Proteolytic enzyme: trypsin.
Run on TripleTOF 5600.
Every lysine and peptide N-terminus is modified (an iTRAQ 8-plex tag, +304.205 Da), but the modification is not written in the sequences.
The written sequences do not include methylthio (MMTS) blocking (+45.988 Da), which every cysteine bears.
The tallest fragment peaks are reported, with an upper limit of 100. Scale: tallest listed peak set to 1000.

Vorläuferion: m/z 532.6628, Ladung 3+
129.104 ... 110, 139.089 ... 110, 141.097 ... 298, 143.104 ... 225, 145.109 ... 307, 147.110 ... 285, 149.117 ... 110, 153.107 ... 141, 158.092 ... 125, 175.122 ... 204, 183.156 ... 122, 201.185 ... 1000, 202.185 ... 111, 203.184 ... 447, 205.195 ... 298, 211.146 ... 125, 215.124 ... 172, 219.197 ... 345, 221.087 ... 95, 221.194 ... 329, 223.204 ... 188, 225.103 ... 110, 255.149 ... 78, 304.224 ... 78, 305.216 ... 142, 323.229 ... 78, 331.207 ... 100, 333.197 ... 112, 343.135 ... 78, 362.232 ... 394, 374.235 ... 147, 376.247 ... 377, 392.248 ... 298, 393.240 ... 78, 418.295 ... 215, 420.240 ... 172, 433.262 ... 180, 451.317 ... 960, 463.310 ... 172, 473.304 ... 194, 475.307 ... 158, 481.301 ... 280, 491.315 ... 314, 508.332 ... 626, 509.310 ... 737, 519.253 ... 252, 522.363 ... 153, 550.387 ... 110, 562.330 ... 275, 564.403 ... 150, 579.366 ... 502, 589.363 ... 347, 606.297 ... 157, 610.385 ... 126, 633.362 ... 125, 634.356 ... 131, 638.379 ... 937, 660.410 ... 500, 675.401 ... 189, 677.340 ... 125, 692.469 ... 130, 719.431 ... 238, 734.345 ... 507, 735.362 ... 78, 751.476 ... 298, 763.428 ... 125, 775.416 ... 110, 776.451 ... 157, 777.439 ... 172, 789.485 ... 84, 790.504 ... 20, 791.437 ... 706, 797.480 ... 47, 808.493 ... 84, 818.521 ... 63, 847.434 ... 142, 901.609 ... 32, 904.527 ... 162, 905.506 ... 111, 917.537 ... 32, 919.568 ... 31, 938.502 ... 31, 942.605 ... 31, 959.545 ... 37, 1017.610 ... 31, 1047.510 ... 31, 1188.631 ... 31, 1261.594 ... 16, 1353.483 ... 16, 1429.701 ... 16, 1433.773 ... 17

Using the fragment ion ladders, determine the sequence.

The 3+ precursor ion, m/z 532.6628, has neutral mass 1594.967 Da.

y series, read from the C-terminus, beginning at water plus a proton (19.018):
y1 451.317: +432.299 = K(+304.21)
y2 508.332: +57.015 = G
y3 579.366: +71.034 = A
y4 692.469: +113.103 = L/I
From: last y ion; to: whole peptide (MH+); difference: 903.50 = an unresolved gap

Starting from a proton (1.007), the b series reads from the N-terminus:
b1 376.247: +375.240 = A with the terminal +304.21
b3 589.363: +213.116 = a gap, perhaps G + R, or N + V
b4 660.410: +71.047 = A
b5 791.437: +131.027 = M
b6 904.527: +113.090 = L/I
b7 1017.610: +113.083 = L/I
Subtracting water and the last b ion from MH+: 560.35 = a gap, perhaps K(+304.21) + Q

That gives A[213.116]AMLLAGK; these steps do not settle the rest. Any L could be I.

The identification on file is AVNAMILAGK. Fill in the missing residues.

- VN: calculated 213.111, observed 213.116
The whole peptide comes to 1594.969 Da, against 1594.967 measured.

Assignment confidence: almost certain
Ions assigned: {"376.247": "b1", "451.317": "y1", "491.315": "y2-NH3", "508.332": "y2", "579.366": "y3", "589.363": "b3", "660.410": "b4", "692.469": "y4", "791.437": "b5", "904.527": "b6", "919.568": "y6-NH3", "1017.610": "b7"}